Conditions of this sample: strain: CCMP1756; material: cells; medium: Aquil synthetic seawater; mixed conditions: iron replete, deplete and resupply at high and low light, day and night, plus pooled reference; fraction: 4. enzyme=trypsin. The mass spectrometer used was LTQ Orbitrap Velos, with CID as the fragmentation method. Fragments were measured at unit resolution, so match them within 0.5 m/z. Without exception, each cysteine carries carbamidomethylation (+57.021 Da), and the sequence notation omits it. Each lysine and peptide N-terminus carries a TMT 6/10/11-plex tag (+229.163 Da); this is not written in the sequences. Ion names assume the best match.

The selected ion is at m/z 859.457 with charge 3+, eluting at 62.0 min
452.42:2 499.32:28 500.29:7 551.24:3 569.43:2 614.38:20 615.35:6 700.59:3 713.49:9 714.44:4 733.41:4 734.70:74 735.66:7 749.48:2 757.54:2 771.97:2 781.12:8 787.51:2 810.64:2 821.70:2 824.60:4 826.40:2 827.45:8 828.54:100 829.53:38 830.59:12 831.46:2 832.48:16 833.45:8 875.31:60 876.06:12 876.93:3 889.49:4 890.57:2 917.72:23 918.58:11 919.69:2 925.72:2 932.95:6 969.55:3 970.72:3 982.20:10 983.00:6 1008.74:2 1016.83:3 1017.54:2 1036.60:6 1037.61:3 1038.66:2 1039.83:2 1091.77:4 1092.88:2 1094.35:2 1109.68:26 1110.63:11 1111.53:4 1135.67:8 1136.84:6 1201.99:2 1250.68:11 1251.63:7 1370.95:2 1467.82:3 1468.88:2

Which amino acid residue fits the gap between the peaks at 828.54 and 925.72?
The difference is 97.18, which corresponds to proline (P), residue mass 97.05.

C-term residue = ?
It is arginine (R).

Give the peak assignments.
* 499.32 = y(4)+
* 614.38 = y(5)+
* 713.49 = y(6)+
* 917.72 = y(8)+
* 1467.82 = y(13)+
* 734.70 = y(13)++
* 826.40 = y(15)++
* 875.31 = y(16)++
* 700.59 = b(4)+
* 757.54 = b(5)+
* 828.54 = b(6)+
* 925.72 = b(7)+
* 1109.68 = b(9)+
* 781.12 = b(13)++
* 982.20 = b(17)++
* 500.29 = y(4)+ isotope
* 615.35 = y(5)+ isotope
* 714.44 = y(6)+ isotope
* 829.53 = b(6)+ isotope
* 918.58 = y(8)+ isotope
* 1110.63 = b(9)+ isotope
* 1468.88 = y(13)+ isotope

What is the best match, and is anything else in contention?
{"LEVEGAPPSPPQEVGFVDPNLR": "very high"}

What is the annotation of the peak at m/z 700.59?
What appears at m/z 700.59 is b(4)+, namely the first 4 residues (LEVE), charge 1+.

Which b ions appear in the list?
b4, b5, b6, b7, b9, b13 and b17.

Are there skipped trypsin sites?
There are none.